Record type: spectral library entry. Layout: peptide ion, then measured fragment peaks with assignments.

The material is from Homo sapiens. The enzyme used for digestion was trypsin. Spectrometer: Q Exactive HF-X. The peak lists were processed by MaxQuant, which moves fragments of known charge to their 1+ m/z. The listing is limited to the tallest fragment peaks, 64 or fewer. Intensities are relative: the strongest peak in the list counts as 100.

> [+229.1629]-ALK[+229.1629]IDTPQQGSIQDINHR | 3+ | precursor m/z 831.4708
110.071	8	imm(H)
175.119	29	y1
213.960	4	?
226.119	4	PQ internal
230.170	27	tag ion
243.134	4	?
246.156	38	?
273.213	4	a1
301.207	7	b1
312.178	4	y2
345.197	4	?
361.183	11	?
376.276	7	?
414.291	4	b2
426.220	4	y3
490.319	9	?
539.305	22	y4
571.365	5	?
589.294	4	?
605.346	5	?
654.332	5	y5
700.429	4	?
771.549	10	b3
782.391	6	y6
822.436	11	?
842.535	6	?
845.542	4	?
884.633	5	b4
895.475	4	y7
982.506	4	y8
999.660	100	b5
1039.528	15	y9
1056.676	4	?
1072.712	5	a6
1082.698	4	b6-H2O
1100.709	20	b6
1150.559	4	y10-NH3
1167.582	5	y10
1212.702	4	?
1295.645	3	y11
1297.824	9	a8
1325.820	13	b8
1342.849	6	?
1392.698	15	y12
1431.821	16	?
1449.719	3	?
1453.878	6	b9
1493.745	13	y13
1503.715	5	?
1505.741	6	?
1510.897	4	b10
1546.851	6	?
1579.916	4	b11-H2O
1597.933	7	b11
1618.830	10	?
1644.805	9	?
1954.103	6	b14
2317.251	7	?
2320.252	4	?
2334.274	13	?
2337.275	8	?
2448.368	3	?
2474.377	19	?
2995.966	9	?
Confidence in the match: very strong, 99%